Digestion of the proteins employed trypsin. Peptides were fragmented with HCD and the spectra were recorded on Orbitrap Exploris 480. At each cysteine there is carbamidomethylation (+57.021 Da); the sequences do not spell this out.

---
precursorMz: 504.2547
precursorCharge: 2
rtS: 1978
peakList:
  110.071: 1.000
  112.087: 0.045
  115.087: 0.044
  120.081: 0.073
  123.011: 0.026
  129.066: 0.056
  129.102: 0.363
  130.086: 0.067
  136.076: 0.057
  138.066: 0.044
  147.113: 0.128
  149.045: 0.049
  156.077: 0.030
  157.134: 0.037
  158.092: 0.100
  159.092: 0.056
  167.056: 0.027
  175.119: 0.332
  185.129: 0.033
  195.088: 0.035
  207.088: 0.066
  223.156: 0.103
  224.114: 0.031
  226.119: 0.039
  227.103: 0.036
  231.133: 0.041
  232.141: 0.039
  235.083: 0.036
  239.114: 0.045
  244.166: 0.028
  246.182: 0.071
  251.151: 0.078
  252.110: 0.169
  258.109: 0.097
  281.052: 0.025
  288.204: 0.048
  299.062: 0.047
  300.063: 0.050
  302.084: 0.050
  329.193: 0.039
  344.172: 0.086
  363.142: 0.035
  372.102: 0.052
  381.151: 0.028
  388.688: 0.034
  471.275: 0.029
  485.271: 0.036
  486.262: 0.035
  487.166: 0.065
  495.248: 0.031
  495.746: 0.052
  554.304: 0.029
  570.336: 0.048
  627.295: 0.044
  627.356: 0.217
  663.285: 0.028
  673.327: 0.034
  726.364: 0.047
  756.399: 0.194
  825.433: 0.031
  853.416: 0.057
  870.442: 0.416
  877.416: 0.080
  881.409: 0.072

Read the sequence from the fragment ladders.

With a charge of 2+, the precursor at m/z 504.2547 amounts to 1006.495 Da as a neutral molecule.

y ladder, starting at 19.018 for water plus a proton, read from the C-terminus:
y1 175.119: +156.101 = R
y2 232.141: +57.022 = G
y(n) 570.336: +338.195 = a stretch of undetermined residues
y(n) 627.356: +57.020 = G
y(n) 756.399: +129.043 = E
y(n) 870.442: +114.043 = N
Subtracting the last y ion from MH+: 137.06 = H

b series, read from the N-terminus, beginning at a proton (1.007):
b2 252.110: +251.103 = a gap that may be H + N (this step gives no order)
b3 381.151: +129.041 = E
b(n) 663.285: +282.134 = a stretch of undetermined residues
From the final b ion to the whole peptide (MH+ minus water): 326.21 = a stretch of undetermined residues

The complement of y 570.336 lies 225.11 from b 663.285: a gap that may be P + Q (this step gives no order)
The complement of y 232.141 lies 113.08 from b 663.285: L/I

These steps get as far as HNEG<gap 225.11>LGR, leaving the gaps open. Any L could be I.

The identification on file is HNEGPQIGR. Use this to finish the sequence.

- PQ: calculated 225.111, observed 225.11
Its calculated mass is 1006.494 Da, and the precursor gives 1006.495.

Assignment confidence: 99%
Assigned peaks: [(110.071, "H immonium"), (112.087, "R-NH3 immonium"), (158.092, "y1-NH3"), (175.119, "y1"), (224.114, "a2"), (226.119, "internal PQ"), (232.141, "y2"), (235.083, "b2-NH3"), (252.110, "b2"), (363.142, "b3-H2O"), (381.151, "b3"), (388.688, "b7++"), (495.248, "precursor-H2O++"), (495.746, "precursor-NH3++"), (570.336, "y5"), (627.356, "y6"), (663.285, "b6"), (756.399, "y7"), (853.416, "y8-NH3"), (870.442, "y8")]